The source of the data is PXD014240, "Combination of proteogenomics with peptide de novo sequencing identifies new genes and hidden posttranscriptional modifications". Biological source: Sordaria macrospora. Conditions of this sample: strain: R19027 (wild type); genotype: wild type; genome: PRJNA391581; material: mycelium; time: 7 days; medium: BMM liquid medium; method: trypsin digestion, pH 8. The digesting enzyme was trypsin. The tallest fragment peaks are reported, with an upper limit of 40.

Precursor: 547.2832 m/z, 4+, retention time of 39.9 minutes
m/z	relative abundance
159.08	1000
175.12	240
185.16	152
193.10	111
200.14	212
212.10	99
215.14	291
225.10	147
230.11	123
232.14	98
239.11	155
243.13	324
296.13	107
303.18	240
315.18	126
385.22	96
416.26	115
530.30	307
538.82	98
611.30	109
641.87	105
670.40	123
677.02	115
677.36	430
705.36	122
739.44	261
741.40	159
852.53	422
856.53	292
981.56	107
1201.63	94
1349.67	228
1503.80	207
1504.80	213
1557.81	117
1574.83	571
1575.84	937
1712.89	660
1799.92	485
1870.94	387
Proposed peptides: {"SASAASHAELNRNSLFNLAGR": "very likely, 90%"}
Modified residues: none
Elemental formula: C91H148N32O31
Error: +2.2 ppm
Explained intensity: 47%
Measured neutral mass: 2185.104 Da
Order not shown by the fragments: S1-A2, S3-H7, E9-L15
Peak assignments: 175.12 is y1 +R | 232.14 is y2 +G | 303.18 is y3 +A | 416.26 is y4 +L | 530.30 is y5 +N | 677.36 is y6 +F | 1503.80 is y13 | 1574.83 is y14 +A | 159.08 is b2 +SA | 1557.81 is y14-17 | 212.10 is ASA-18 internal | 230.11 is ASA internal | 296.13 is ASH internal | 1504.80 is y13+i | 1575.84 is y14+i